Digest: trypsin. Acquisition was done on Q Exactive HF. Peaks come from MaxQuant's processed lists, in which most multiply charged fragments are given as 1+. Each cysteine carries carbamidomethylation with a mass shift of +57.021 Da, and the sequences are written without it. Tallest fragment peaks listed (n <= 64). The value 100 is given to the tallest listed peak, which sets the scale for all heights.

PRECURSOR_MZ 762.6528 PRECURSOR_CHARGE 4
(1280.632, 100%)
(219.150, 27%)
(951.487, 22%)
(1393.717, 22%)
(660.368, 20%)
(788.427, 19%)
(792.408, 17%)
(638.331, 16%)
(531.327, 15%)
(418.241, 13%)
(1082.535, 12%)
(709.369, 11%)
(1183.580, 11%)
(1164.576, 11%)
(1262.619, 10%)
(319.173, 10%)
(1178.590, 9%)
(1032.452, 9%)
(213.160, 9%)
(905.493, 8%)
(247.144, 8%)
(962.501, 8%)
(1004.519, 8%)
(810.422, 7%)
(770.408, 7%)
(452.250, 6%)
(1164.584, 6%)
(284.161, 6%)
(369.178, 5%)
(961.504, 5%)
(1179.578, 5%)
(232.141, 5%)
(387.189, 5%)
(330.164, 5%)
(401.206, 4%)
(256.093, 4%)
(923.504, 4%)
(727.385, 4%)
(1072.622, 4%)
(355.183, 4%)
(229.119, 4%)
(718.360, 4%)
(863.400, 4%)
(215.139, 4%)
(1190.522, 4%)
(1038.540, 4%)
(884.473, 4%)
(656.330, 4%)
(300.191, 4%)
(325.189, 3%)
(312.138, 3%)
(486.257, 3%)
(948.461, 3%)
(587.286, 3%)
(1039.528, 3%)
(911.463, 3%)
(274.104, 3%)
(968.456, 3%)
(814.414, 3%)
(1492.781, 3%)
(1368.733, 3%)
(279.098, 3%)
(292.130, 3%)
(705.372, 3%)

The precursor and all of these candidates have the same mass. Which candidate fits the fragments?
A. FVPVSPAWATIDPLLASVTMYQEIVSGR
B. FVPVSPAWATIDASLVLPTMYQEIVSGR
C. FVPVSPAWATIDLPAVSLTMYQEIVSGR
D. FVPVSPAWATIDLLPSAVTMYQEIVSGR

Option: B; peptide: FVPVSPAWATIDASLVLPTMYQEIVSGR.

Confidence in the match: 99%
Labelled peaks: 213.160 int LV, 215.139 int TI, 219.150 a2, 229.119 int ID, 232.141 y2, 247.144 b2, 256.093 int DAS-H2O, 274.104 int DAS, 284.161 int PVS, 292.130 int YQ, 300.191 int SLV, 319.173 y3, 330.164 int TID, 387.189 int IDAS, 401.206 int ATID, 418.241 y4, 452.250 int PVSPA, 531.327 y5, 638.331 int PVSPAW, 660.368 y6, 788.427 y7, 884.473 b8, 951.487 y8, 1038.540 b10-H2O, 1082.535 y9, 1183.580 y10, 1262.619 y11-H2O, 1280.632 y11, 1393.717 y12, 1492.781 y13